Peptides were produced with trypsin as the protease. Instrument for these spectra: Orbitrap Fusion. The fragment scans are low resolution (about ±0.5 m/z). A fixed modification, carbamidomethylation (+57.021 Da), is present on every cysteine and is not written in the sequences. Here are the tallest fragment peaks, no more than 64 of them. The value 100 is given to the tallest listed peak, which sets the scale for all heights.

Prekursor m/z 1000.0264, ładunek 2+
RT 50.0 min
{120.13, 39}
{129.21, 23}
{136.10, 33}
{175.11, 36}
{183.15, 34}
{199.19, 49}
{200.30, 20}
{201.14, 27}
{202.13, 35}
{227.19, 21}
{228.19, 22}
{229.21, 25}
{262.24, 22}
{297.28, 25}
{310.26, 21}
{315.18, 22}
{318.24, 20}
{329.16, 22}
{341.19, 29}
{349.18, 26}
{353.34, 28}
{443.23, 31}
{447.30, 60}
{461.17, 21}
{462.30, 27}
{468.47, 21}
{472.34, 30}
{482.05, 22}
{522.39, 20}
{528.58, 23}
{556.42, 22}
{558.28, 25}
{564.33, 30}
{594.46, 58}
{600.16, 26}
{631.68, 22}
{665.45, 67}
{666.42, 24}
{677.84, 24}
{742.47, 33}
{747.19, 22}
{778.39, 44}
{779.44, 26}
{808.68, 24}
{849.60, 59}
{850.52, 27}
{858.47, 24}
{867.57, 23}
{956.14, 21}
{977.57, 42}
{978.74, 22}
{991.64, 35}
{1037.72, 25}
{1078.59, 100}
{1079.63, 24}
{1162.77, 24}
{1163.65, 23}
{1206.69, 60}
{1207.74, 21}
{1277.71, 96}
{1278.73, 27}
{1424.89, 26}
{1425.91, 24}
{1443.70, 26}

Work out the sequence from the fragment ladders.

The precursor's neutral mass is 1998.038 Da, given m/z 1000.0264 and charge 2+.

y series, read from the C-terminus, beginning at water plus a proton (19.018):
y1 175.11: +156.09 = R
y2 262.24: +87.13 = S
y4 447.30: +185.06 = a gap consistent with A + N, or G + K/Q
y5 594.46: +147.16 = F
y6 665.45: +70.99 = A
y7 778.39: +112.94 = L/I
y8 849.60: +71.21 = A
y9 977.57: +127.97 = K/Q
y10 1078.59: +101.02 = T
y11 1206.69: +128.10 = K/Q
y12 1277.71: +71.02 = A
y13 1424.89: +147.18 = F
Beyond the last y ion, up to the whole peptide (MH+): 574.16 = an open gap

Combined: {574.16}FA(K/Q)T(K/Q)ALAF{185.06}SR. These steps give only the mass of each gap. L stands for leucine or isoleucine, which have the same mass.

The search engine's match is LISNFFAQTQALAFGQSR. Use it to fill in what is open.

574.16: LISNF, 574.311 by calculation
185.06: GQ, 185.080 by calculation
The peptide's calculated mass is 1998.032 Da.

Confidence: 0.99
Annotated peaks: 1078.59 [y10+], 1277.71 [y12+], 665.45 [y6+], 447.30 [y4+], 1206.69 [y11+], 849.60 [y8+], 594.46 [y5+], 199.19 [a2+], 778.39 [y7+], 977.57 [y9+], 120.13 [imm. F], 175.11 [y1+], 1278.73 [y12+ isotope], 850.52 [y8+ isotope], 779.44 [y7+ isotope], 1424.89 [y13+], 297.28 [b3-NH3+], 558.28 [b5-NH3+], 666.42 [y6+ isotope], 1079.63 [y10+ isotope], 1425.91 [y13+ isotope], 262.24 [y2+], 978.74 [y9+ isotope], 227.19 [b2+], 1207.74 [y11+ isotope]